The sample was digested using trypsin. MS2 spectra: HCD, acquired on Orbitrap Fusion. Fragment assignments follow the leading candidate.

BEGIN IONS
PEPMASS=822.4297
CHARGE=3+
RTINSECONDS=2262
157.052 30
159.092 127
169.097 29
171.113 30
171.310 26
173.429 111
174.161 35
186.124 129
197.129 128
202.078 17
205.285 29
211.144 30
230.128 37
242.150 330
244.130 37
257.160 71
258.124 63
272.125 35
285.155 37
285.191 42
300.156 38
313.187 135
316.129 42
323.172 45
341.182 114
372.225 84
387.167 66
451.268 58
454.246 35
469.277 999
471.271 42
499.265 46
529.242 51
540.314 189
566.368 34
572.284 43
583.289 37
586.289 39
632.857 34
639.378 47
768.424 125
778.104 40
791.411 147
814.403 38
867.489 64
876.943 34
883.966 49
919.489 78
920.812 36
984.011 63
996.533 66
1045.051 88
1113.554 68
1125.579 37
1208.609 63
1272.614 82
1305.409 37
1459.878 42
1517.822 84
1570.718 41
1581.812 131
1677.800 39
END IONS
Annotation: 372.225 (y(3)), 469.277 (y(4)), 540.314 (y(5)), 639.378 (y(6)), 768.424 (y(7)), 867.489 (y(8)), 996.533 (y(9)), 1125.579 (y(10)), 1272.614 (y(11)), 1581.812 (y(14)), 791.411 (y(14)^2+), 883.966 (y(16)^2+), 919.489 (y(17)^2+), 984.011 (y(18)^2+), 242.150 (b(3)), 313.187 (b(4)), 499.265 (b(5)), 257.160 (y(2)-H2O), 451.268 (y(4)-H2O), 1208.609 (y(11)-CH4SO), 1517.822 (y(14)-CH4SO), 285.191 (a(4)), 471.271 (a(5)), 169.097 (int. AP), 171.113 (int. AV), 186.124 (int. GK), 211.144 (int. PL), 230.128 (int. AW-CO), 258.124 (int. AW), 300.156 (int. EVA), 316.129 (int. WE), 323.172 (int. PPQ), 387.167 (int. AWE), 586.289 (int. PLVM(+15.99)E), 159.092 (imm(W))
Peptide matches:
#1 AAVAWEAGKPLVM(+15.99)EEVEVAPPQK - secure
Error: +0.0 ppm
Bond coverage: 15 of 22
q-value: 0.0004
Observed mass: 2464.267 Da
Order taken from the database: A1-V3, G8-K9, P10-V12, P21-K23